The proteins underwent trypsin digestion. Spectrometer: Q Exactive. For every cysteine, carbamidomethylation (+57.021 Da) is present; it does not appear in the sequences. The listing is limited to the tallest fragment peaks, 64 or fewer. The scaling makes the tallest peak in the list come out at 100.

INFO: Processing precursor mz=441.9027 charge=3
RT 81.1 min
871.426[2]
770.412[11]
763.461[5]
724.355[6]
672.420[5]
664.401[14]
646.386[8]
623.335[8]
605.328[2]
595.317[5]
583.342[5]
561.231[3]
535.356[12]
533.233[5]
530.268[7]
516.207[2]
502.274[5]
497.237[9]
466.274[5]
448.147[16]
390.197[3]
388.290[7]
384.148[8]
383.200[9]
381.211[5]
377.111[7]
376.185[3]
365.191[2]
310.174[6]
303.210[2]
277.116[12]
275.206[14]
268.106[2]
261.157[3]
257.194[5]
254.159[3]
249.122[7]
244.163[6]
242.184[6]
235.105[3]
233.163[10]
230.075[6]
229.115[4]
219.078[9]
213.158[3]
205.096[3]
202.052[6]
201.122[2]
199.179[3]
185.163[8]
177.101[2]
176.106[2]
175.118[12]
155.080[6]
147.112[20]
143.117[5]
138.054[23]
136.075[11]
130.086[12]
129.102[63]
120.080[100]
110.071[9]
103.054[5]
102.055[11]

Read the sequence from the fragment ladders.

Precursor m/z = 441.9027, charge = 3+, neutral mass = 1322.686 Da.

From a start of water plus a proton (19.018), the y ions read from the C-terminal end:
y1 147.112: +128.094 = K
y2 275.206: +128.094 = K
y3 388.290: +113.084 = L/I
y4 535.356: +147.066 = F
y5 664.401: +129.045 = E
y6 763.461: +99.060 = V
What remains between the final y ion and the whole peptide (MH+)? 560.23 = an open gap

The b series goes from the N-terminus, and its starting value is a proton (1.007):
b2 219.078: +218.071 = perhaps A + M(+15.99), or M + S (order unknown)
b4 448.147: +229.069 = perhaps D + N (order unknown)
b5 561.231: +113.084 = L/I

What the steps support is <218.071><229.069>LVEFLKK; they leave the rest open. Each L may be isoleucine.

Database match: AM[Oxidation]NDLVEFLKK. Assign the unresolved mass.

AM[Oxidation] accounts for the 218.071 gap (calc. 218.073).
ND accounts for the 229.069 gap (calc. 229.070).
Its calculated mass is 1322.690 Da, and the precursor gives 1322.686.

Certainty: near certain
Matched peaks: 147.112 [y1] | 275.206 [y2] | 388.290 [y3] | 535.356 [y4] | 664.401 [y5] | 763.461 [y6] | 219.078 [b2] | 448.147 [b4] | 561.231 [b5] | 129.102 [y1-18] | 130.086 [y1-17] | 257.194 [y2-18] | 646.386 [y5-18] | 155.080 [b2-64] | 384.148 [b4-64] | 533.233 [a5] | 376.185 [int. VEF] | 377.111 [int. M[Oxidation]ND] | 102.055 [E immonium] | 120.080 [F immonium]